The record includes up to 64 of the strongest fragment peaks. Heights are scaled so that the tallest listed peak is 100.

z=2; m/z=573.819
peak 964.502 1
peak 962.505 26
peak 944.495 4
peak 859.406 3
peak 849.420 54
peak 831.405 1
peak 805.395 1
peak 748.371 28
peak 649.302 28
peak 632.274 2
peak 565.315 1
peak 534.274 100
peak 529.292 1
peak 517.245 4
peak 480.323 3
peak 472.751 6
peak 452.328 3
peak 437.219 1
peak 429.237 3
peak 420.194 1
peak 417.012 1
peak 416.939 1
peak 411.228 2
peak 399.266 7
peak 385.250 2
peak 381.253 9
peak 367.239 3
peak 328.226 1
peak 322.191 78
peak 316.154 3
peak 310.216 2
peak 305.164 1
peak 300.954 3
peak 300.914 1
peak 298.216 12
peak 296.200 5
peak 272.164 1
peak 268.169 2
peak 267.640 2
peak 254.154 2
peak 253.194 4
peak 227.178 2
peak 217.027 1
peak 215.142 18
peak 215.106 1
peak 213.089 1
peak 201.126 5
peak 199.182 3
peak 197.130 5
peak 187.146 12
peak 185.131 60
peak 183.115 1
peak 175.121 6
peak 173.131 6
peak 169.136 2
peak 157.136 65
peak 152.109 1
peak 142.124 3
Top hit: ALLTVDPDFR - 0.99
Formula: C52H83N13O16
Calculated monoisotopic mass: 1145.6081 Da
Intensity explained: 92%
Cleavages seen: 8 of 9
Stretches of unproven order: A1-L2
Fragment assignments:
ion	m/z
a2	157.136
TV-CO internal	173.131
y1	175.121
TV-H2O internal	183.115
b2	185.131
LT-CO internal	187.146
LT-H2O internal	197.130
LL-CO internal	199.182
TV internal	201.126
DP internal	213.089
VD internal	215.106
LT internal	215.142
LL internal	227.178
b3	298.216
y2-NH3	305.164
LLT-H2O internal	310.216
TVD internal	316.154
y2	322.191
LLT internal	328.226
b4-H2O	381.253
b4	399.266
y3-NH3	420.194
LTVD internal	429.237
y3	437.219
y8-H2O++	472.751
b5-H2O	480.323
y4-NH3	517.245
y9-H2O++	529.292
y4	534.274
y5-NH3	632.274
y5	649.302
y6	748.371
y7-H2O	831.405
y7	849.420
y8-H2O	944.495
y8	962.505

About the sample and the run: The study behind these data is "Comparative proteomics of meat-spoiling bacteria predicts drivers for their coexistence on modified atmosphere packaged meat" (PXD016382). Recorded for this sample: material: bacterial cells; medium: meat simulation medium; time: exponential growth phase. Digestion enzyme: trypsin. The instrument in this experiment was Q Exactive HF-X; ions were fragmented by HCD.